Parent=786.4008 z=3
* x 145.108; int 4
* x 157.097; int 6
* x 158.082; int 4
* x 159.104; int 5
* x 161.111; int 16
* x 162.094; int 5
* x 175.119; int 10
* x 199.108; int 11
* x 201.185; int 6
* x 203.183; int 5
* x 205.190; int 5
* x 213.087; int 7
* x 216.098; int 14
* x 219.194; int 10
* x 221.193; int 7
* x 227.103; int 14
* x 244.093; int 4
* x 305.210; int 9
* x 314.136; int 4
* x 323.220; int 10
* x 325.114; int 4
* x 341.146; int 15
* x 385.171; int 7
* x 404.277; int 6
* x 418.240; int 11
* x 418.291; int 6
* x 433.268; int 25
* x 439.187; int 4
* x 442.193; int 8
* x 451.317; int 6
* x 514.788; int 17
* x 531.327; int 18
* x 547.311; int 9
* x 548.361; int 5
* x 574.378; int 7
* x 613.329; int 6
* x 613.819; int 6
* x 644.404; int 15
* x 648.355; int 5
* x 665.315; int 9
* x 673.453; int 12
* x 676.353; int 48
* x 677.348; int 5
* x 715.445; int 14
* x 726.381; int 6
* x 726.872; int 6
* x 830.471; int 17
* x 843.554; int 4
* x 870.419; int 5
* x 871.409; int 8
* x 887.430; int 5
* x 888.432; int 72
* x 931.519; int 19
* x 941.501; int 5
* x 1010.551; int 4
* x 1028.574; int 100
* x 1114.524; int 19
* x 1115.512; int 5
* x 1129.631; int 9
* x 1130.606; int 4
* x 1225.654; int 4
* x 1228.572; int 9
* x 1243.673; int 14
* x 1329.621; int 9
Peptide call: (itraq8)-QNEPDPENTPTDAIITAAR (99%)
Mods: an iTRAQ 8-plex tag on the N-terminus | Elemental formula: C92[13C]7H161N28[15N]O37 | Calculated monoisotopic mass: 2356.1813 Da | Error: -0.3 ppm | Intensity explained: 77% | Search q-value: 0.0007 | Order not fixed by the main ion series: P4-D5, P6-E7, T16-A18
Fragment annotation:
* x 145.108; int 4; annotation unassigned
* x 157.097; int 6; annotation unassigned
* x 158.082; int 4; annotation unassigned
* x 159.104; int 5; annotation unassigned
* x 161.111; int 16; annotation unassigned
* x 162.094; int 5; annotation unassigned
* x 175.119; int 10; annotation y(1)+
* x 199.108; int 11; annotation internal TP
* x 201.185; int 6; annotation unassigned
* x 203.183; int 5; annotation unassigned
* x 205.190; int 5; annotation unassigned
* x 213.087; int 7; annotation internal PD
* x 216.098; int 14; annotation internal NT
* x 219.194; int 10; annotation unassigned
* x 221.193; int 7; annotation unassigned
* x 227.103; int 14; annotation internal EP
* x 244.093; int 4; annotation internal NE
* x 305.210; int 9; annotation cleaved tag
* x 314.136; int 4; annotation internal PTD
* x 323.220; int 10; annotation unassigned
* x 325.114; int 4; annotation unassigned
* x 341.146; int 15; annotation internal NEP
* x 385.171; int 7; annotation internal PTDA
* x 404.277; int 6; annotation unassigned
* x 418.240; int 11; annotation y(4)+
* x 418.291; int 6; annotation unassigned
* x 433.268; int 25; annotation b(1)+
* x 439.187; int 4; annotation unassigned
* x 442.193; int 8; annotation internal PENT
* x 451.317; int 6; annotation unassigned
* x 514.788; int 17; annotation y(10)++
* x 531.327; int 18; annotation y(5)+
* x 547.311; int 9; annotation b(2)+
* x 548.361; int 5; annotation unassigned
* x 574.378; int 7; annotation unassigned
* x 613.329; int 6; annotation y(12)-H2O++
* x 613.819; int 6; annotation y(12)-NH3++
* x 644.404; int 15; annotation y(6)+
* x 648.355; int 5; annotation a(3)+
* x 665.315; int 9; annotation unassigned
* x 673.453; int 12; annotation unassigned
* x 676.353; int 48; annotation b(3)+
* x 677.348; int 5; annotation unassigned
* x 715.445; int 14; annotation y(7)+
* x 726.381; int 6; annotation y(14)-H2O++
* x 726.872; int 6; annotation y(14)-NH3++
* x 830.471; int 17; annotation y(8)+
* x 843.554; int 4; annotation unassigned
* x 870.419; int 5; annotation b(5)-H2O+
* x 871.409; int 8; annotation b(5)-NH3+
* x 887.430; int 5; annotation unassigned
* x 888.432; int 72; annotation b(5)+
* x 931.519; int 19; annotation y(9)+
* x 941.501; int 5; annotation unassigned
* x 1010.551; int 4; annotation y(10)-H2O+
* x 1028.574; int 100; annotation y(10)+
* x 1114.524; int 19; annotation b(7)+
* x 1115.512; int 5; annotation unassigned
* x 1129.631; int 9; annotation y(11)+
* x 1130.606; int 4; annotation unassigned
* x 1225.654; int 4; annotation y(12)-H2O+
* x 1228.572; int 9; annotation b(8)+
* x 1243.673; int 14; annotation y(12)+
* x 1329.621; int 9; annotation b(9)+

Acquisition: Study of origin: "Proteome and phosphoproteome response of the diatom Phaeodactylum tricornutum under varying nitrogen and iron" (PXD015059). Derived from Phaeodactylum tricornutum. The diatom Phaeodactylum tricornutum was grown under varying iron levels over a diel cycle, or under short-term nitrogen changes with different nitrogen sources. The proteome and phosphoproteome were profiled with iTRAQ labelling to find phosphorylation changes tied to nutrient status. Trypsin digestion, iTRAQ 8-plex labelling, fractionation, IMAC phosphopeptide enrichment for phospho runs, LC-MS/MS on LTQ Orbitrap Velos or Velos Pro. Sample details: material: cells. The protein sample was treated with trypsin for digestion. The spectra were recorded on LTQ Orbitrap Velos.